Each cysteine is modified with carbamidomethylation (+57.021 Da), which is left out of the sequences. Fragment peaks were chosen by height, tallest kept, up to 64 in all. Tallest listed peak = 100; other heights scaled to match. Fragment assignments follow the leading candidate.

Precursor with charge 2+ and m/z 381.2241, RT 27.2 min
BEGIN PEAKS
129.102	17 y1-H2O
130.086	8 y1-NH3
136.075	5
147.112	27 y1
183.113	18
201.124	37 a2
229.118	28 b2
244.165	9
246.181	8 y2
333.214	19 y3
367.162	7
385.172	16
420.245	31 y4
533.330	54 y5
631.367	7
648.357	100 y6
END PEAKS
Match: IDISSVK
Estimated confidence: high, 98%
Lower-ranked matches: none
Formula: C33H60N8O12
Calculated monoisotopic mass: 760.4331 Da
Error: +0.8 ppm
Share of listed intensity explained: 84%
Bond coverage: 6 of 6
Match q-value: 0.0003
Stretches of unproven order: none

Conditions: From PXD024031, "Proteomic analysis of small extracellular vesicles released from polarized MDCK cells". Taxonomy: Canis lupus familiaris. The sample: strain: MDCK; material: small extracellular vesicles (100,000 g pellet) from conditioned medium; medium: culture medium without fetal bovine serum. The digestion used trypsin. Acquisition was done on Q Exactive.